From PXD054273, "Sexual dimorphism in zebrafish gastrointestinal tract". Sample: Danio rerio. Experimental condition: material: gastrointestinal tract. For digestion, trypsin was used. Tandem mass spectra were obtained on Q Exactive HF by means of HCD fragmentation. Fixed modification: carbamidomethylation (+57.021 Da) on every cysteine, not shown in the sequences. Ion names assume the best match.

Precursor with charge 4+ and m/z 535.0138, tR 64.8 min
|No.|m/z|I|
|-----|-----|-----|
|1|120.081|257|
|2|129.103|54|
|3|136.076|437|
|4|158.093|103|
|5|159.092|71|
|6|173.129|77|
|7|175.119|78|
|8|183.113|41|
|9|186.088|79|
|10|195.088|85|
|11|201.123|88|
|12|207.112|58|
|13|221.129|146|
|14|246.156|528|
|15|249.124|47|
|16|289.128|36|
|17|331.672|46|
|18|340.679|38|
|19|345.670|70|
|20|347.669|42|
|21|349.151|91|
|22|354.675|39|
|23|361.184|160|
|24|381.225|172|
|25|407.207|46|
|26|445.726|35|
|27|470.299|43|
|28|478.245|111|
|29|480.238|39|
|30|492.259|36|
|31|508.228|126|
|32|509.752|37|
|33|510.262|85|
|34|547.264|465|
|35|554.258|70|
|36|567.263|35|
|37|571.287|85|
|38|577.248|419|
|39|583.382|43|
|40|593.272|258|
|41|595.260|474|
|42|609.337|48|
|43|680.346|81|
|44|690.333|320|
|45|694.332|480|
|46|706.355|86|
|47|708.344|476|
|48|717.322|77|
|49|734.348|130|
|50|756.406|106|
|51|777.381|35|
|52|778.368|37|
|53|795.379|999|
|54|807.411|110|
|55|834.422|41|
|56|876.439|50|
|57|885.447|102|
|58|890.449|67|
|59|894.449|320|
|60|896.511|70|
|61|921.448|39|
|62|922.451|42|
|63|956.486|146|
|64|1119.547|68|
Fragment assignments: 381.225 is y3+ +PHK; 609.337 is y5+ +VE; 756.406 is y6+ +F; 885.447 is y7+ +E; 956.486 is y8+ +A; 1119.547 is y9+ +Y; 445.726 is y15++++; 571.287 is b5+; 734.348 is b6+ +Y; 509.752 is b9++ +VNA; 129.103 is y1-H2O+; 492.259 is y4-H2O+; 554.258 is b5-NH3+; 717.322 is b6-NH3+; 706.355 is a6+; 349.151 is int NAY; 120.081 is imm(F); 136.076 is imm(Y)
Proposed sequence: DKNVNYVNAYAEFVEPHK
Confidence in the match: confident
PTMs: none | Intensity explained: 22% | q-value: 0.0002 | From protein: thioredoxin-disulfide reductase (NADPH) (txnrd3, A0A8M1PCD1) | Position in protein: 225-242 | Organism: Danio rerio | Precursor neutral mass: 2136.026 Da
Likely co-fragmented peptide: GHGAGGASIVTFWDAR, 3+, precursor 534.60. Ions: 175.119 is y1+; 195.088 is b2+; 246.156 is y2+; 361.184 is y3+; 508.228 is b7+; 547.264 is y4+; 595.260 is b8+; 694.332 is y5+; 708.344 is b9+; 795.379 is y6+; 807.411 is b10+; 894.449 is y7+